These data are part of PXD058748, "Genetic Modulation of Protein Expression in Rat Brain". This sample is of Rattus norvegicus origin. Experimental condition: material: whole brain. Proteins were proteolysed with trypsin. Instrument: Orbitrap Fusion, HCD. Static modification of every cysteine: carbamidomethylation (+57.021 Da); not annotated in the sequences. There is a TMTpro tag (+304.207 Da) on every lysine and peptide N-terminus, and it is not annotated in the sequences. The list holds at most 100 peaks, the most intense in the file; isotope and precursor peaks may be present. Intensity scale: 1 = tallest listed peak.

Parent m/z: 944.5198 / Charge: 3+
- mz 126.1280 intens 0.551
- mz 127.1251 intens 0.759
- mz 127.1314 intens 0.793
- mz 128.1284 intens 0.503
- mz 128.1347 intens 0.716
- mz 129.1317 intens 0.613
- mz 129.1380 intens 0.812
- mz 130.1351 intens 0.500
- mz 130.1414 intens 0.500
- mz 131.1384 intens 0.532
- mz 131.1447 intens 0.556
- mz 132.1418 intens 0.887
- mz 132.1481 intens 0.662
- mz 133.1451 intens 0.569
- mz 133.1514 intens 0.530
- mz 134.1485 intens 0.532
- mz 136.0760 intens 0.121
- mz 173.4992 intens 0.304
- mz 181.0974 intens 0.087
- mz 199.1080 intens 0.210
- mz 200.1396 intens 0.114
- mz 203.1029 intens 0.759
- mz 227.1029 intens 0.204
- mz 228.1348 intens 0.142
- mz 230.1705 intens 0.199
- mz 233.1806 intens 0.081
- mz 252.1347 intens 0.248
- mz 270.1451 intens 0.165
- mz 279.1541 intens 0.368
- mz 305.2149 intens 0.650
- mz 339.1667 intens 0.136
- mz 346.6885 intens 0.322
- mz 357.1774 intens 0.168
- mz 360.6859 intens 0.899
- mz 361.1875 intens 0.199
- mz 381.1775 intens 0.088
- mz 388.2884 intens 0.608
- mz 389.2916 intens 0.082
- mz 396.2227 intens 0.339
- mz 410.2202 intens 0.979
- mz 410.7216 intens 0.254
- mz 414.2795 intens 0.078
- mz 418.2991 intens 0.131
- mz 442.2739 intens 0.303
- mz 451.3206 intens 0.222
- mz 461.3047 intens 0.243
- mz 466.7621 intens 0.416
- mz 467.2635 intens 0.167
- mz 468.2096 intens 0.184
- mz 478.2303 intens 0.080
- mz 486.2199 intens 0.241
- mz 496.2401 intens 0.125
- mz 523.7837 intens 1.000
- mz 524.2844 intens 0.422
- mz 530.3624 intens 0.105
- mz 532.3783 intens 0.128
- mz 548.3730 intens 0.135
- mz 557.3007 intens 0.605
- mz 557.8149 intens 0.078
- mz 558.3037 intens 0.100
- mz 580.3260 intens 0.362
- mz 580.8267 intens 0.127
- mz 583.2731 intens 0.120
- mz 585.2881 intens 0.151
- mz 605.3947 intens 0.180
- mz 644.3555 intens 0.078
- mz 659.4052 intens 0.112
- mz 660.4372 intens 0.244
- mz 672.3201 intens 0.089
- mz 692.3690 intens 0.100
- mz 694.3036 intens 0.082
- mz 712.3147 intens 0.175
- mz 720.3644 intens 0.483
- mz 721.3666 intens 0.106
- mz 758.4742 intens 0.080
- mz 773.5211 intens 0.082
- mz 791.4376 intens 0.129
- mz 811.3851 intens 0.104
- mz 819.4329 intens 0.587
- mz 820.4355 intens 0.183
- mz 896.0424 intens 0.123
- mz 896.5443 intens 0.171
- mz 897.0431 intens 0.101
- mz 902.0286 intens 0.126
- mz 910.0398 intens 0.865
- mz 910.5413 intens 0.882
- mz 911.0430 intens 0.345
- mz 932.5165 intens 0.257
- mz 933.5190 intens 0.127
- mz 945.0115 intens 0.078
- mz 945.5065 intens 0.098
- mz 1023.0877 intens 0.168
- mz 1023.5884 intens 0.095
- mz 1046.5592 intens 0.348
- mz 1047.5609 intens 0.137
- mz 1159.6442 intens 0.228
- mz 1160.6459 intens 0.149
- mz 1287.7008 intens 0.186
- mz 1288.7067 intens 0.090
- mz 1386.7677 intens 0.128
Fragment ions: 203.1029 [y_2 +SP] | 442.2739 [b_1 +H] | 557.3007 [b_2 +D] | 279.1541 [b_2^2+] | 720.3644 [b_3 +Y] | 360.6859 [b_3^2+] | 819.4329 [b_4 +V] | 410.2202 [b_4^2+] | 932.5165 [b_5 +L] | 466.7621 [b_5^2+] | 1046.5592 [b_6 +N] | 523.7837 [b_6^2+] | 1159.6442 [b_7 +I] | 580.3260 [b_7^2+] | 1287.7008 [b_8 +Q] | 644.3555 [b_8^2+] | 1386.7677 [b_9 +V] | 910.0398 [b_10^2+ +K] | 1023.0877 [b_12^2+ +PE] | 672.3201 [y_7-H2O] | 414.2795 [a_1] | 692.3690 [a_3] | 791.4376 [a_4] | 181.0974 [internal PT-H2O] | 199.1080 [internal PT] | 200.1396 [internal LN-CO] | 227.1029 [internal PE] | 228.1348 [internal LN] | 252.1347 [internal PTA-H2O] | 270.1451 [internal PTA] | 357.1774 [internal PTAS] | 486.2199 [internal PTASE] | 496.2401 [internal PEPTA] | 530.3624 [internal KP] | 532.3783 [internal VK] | 583.2731 [internal PEPTAS] | 585.2881 [internal PTASEV] | 659.4052 [internal KPE] | 660.4372 [internal QVK] | 758.4742 [internal VKPE] | 773.5211 [internal IQVK] | 136.0760 [Imm-Y] | 305.2149 [tag ion] | 126.1280 [reporter ion] | 127.1251 [reporter ion] | 127.1314 [reporter ion] | 128.1284 [reporter ion] | 128.1347 [reporter ion] | 129.1317 [reporter ion] | 129.1380 [reporter ion] | 130.1351 [reporter ion] | 130.1414 [reporter ion] | 131.1384 [reporter ion] | 131.1447 [reporter ion] | 132.1418 [reporter ion] | 132.1481 [reporter ion] | 133.1451 [reporter ion] | 133.1514 [reporter ion] | 134.1485 [reporter ion] | 361.1875 [b_3^2+ 13C] | 410.7216 [b_4^2+ 13C] | 467.2635 [b_5^2+ 13C] | 524.2844 [b_6^2+ 13C] | 558.3037 [b_2 13C] | 580.8267 [b_7^2+ 13C] | 721.3666 [b_3 13C] | 820.4355 [b_4 13C] | 910.5413 [b_10^2+ 13C] | 911.0430 [b_10^2+ 13C2] | 933.5190 [b_5 13C] | 1023.5884 [b_12^2+ 13C] | 1047.5609 [b_6 13C] | 1160.6459 [b_7 13C] | 1288.7067 [b_8 13C]
Peptide: HDYVLNIQVKPEPTASEVSP
Reliability: secure
Could also be: none found
Chemical formula: C115[13C]14H205N27[15N]4O39; Mass error: +0.5 ppm; Bond coverage: 12 of 19; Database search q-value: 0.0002